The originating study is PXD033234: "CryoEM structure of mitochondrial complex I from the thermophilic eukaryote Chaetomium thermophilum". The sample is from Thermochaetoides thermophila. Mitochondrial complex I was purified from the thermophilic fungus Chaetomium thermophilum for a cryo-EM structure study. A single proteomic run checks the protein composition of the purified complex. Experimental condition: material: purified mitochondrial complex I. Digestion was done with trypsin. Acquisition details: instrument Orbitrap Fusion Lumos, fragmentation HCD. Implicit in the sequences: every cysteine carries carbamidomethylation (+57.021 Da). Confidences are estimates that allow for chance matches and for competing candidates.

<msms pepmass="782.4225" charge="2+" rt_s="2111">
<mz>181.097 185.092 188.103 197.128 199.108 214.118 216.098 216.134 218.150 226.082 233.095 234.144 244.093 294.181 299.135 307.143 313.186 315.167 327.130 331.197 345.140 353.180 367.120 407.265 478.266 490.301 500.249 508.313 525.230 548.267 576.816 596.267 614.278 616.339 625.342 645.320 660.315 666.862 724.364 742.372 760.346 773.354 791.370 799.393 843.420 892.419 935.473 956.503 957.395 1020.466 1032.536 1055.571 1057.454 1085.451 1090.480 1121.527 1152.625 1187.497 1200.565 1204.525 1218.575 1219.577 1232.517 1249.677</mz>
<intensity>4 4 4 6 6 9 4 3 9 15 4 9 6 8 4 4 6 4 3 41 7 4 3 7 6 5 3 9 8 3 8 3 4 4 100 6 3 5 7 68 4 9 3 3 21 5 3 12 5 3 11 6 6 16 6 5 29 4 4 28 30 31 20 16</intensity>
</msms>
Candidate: VNTPPVLTPPGSADAK, probability 99%
Modified residues: none; Elemental formula: C69H114N18O23; Backbone bonds with an ion: 10 of 15; Taxon: Chaetomium thermophilum; Precursor neutral mass: 1562.830 Da; Order not shown by the fragments: V1-N2, G11-D14, A15-K16
Peak labels: 218.15 = y_2, 548.27 = y_6, 645.32 = y_7, 742.37 = y_8, 843.42 = y_9, 956.50 = y_10, 1055.57 = y_11, 1152.63 = y_12, 576.82 = y_12^2+, 1249.68 = y_13, 625.34 = y_13^2+, 214.12 = b_2, 315.17 = b_3, 724.36 = y_8-18, 616.34 = y_13-18^2+, 666.86 = y_14-18^2+, 181.10 = int. TP-18, 188.10 = int. NT-28, 197.13 = int. PV, 199.11 = int. TP, 216.10 = int. NT, 294.18 = int. PPV, 345.14 = int. SADA, 353.18 = int. TPPG, 407.27 = int. PPVL, 508.31 = int. PPVLT, 525.23 = int. PPGSAD